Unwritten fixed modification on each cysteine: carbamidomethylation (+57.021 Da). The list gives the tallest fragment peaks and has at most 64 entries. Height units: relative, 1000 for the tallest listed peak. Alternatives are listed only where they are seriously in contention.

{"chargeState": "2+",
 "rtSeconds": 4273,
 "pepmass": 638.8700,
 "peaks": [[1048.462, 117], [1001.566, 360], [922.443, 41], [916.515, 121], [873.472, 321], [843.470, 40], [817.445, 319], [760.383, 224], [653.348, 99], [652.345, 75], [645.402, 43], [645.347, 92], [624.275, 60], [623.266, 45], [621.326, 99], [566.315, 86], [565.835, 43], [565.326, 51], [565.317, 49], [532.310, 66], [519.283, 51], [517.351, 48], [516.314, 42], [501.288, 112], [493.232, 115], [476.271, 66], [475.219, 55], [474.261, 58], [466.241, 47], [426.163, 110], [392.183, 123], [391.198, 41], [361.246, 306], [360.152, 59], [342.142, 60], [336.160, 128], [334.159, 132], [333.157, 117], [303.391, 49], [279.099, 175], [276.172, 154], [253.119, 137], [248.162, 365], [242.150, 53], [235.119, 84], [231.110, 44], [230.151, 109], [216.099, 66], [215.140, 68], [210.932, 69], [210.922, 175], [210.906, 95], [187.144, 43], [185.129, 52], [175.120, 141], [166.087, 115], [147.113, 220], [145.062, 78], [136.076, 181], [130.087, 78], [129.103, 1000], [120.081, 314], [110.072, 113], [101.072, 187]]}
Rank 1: FKKLDEVIER
Confidence: 0.99
Mods: none; Chemical formula: C58H97N15O17; Theoretical neutral mass: 1275.7187 Da; Measured neutral mass: 1275.725 Da; Residues the ladder does not order: V7-E9
Fragment annotation: 120.081 imm. F | 175.120 y(1) | 276.172 b(2) | 501.288 y(8) 2+ | 516.314 y(4) | 517.351 b(4) | 565.326 y(9) 2+ | 645.347 y(5) | 760.383 y(6) | 843.470 b(7)-NH3 | 873.472 y(7) | 1001.566 y(8)

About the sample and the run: Source organism: Drosophila melanogaster. Digestion protease: trypsin. The data were collected using HCD fragmentation.